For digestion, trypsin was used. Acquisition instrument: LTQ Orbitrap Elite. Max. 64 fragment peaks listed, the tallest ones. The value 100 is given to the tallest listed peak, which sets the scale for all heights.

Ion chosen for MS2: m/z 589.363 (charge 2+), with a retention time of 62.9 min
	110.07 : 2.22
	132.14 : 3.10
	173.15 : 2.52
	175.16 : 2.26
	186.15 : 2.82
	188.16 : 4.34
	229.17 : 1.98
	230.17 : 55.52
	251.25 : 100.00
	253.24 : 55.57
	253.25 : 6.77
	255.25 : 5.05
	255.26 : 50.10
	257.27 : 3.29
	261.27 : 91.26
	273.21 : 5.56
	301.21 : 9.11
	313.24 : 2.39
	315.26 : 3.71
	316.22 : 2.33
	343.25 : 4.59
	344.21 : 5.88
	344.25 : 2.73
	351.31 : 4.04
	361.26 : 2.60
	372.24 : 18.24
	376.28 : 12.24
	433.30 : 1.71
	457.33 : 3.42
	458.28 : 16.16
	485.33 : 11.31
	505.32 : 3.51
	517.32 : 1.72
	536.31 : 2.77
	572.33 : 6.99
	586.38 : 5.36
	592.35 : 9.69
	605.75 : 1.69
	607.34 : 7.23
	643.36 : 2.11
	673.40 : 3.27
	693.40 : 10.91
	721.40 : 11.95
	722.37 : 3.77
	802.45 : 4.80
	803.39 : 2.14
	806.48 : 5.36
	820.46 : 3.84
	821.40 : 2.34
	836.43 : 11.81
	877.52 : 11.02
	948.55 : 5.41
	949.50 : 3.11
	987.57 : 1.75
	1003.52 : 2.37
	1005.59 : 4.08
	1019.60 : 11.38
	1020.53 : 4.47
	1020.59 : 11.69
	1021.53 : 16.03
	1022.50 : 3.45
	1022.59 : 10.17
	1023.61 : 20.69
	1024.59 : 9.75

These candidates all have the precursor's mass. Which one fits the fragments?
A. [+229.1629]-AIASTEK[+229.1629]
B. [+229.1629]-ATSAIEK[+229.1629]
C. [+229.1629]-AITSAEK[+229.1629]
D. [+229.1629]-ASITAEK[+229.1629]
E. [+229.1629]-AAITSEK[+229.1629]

Answer: E
Matched b and y ions per candidate: 8 for A, 6 for B, 6 for C, 6 for D and 12 for E.

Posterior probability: 99%
Peak assignments: whole tag (230.17); a1 (273.21); b1 (301.21); a2 (344.25); b2 (372.24); y1 (376.28); a3 (457.33); b3 (485.33); y2 (505.32); b4 (586.38); y3 (592.35); b5 (673.40); y4 (693.40); b6 (802.45); y5 (806.48); y6 (877.52)